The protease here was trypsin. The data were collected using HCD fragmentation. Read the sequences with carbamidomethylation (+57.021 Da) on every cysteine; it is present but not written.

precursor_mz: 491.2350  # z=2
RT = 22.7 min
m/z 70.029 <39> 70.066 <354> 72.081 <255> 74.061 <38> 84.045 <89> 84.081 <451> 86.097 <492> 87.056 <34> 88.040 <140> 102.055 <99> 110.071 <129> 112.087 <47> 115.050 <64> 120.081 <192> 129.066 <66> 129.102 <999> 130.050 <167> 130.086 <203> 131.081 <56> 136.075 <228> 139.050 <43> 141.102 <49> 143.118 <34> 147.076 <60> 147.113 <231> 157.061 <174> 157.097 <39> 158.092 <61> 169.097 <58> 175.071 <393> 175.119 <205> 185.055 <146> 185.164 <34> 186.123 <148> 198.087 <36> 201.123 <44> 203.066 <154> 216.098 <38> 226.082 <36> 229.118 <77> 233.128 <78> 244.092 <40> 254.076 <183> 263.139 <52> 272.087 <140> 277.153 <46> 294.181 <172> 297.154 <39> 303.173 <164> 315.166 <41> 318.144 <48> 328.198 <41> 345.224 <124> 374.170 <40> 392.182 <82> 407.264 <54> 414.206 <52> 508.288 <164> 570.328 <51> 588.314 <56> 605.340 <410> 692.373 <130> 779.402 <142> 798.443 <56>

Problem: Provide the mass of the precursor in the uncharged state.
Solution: A neutral mass of 980.455 Da follows from (m/z − 1.00728) × 2.

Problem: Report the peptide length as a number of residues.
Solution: 9 amino acid residues.

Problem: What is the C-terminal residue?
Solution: That is arginine (R).

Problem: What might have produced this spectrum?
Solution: DSSSPYGLR [confident, 99%]

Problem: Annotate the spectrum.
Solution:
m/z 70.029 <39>[unassigned] 70.066 <354>[P immonium] 72.081 <255>[unassigned] 74.061 <38>[unassigned] 84.045 <89>[unassigned] 84.081 <451>[unassigned] 86.097 <492>[L/I immonium] 87.056 <34>[unassigned] 88.040 <140>[a1] 102.055 <99>[unassigned] 110.071 <129>[unassigned] 112.087 <47>[R-NH3 immonium] 115.050 <64>[unassigned] 120.081 <192>[unassigned] 129.066 <66>[unassigned] 129.102 <999>[unassigned] 130.050 <167>[unassigned] 130.086 <203>[unassigned] 131.081 <56>[unassigned] 136.075 <228>[Y immonium] 139.050 <43>[unassigned] 141.102 <49>[unassigned] 143.118 <34>[unassigned] 147.076 <60>[unassigned] 147.113 <231>[unassigned] 157.061 <174>[unassigned] 157.097 <39>[unassigned] 158.092 <61>[y1-NH3] 169.097 <58>[unassigned] 175.071 <393>[a2] 175.119 <205>[y1] 185.055 <146>[b2-H2O] 185.164 <34>[unassigned] 186.123 <148>[unassigned] 198.087 <36>[unassigned] 201.123 <44>[unassigned] 203.066 <154>[b2] 216.098 <38>[unassigned] 226.082 <36>[unassigned] 229.118 <77>[unassigned] 233.128 <78>[unassigned] 244.092 <40>[unassigned] 254.076 <183>[unassigned] 263.139 <52>[unassigned] 272.087 <140>[b3-H2O] 277.153 <46>[unassigned] 294.181 <172>[unassigned] 297.154 <39>[unassigned] 303.173 <164>[y5²⁺] 315.166 <41>[unassigned] 318.144 <48>[int(PYG)] 328.198 <41>[y3-NH3] 345.224 <124>[y3] 374.170 <40>[unassigned] 392.182 <82>[unassigned] 407.264 <54>[unassigned] 414.206 <52>[unassigned] 508.288 <164>[y4] 570.328 <51>[unassigned] 588.314 <56>[y5-NH3] 605.340 <410>[y5] 692.373 <130>[y6] 779.402 <142>[y7] 798.443 <56>[unassigned]

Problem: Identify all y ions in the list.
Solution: y1, y3, y4, y5, y6 and y7.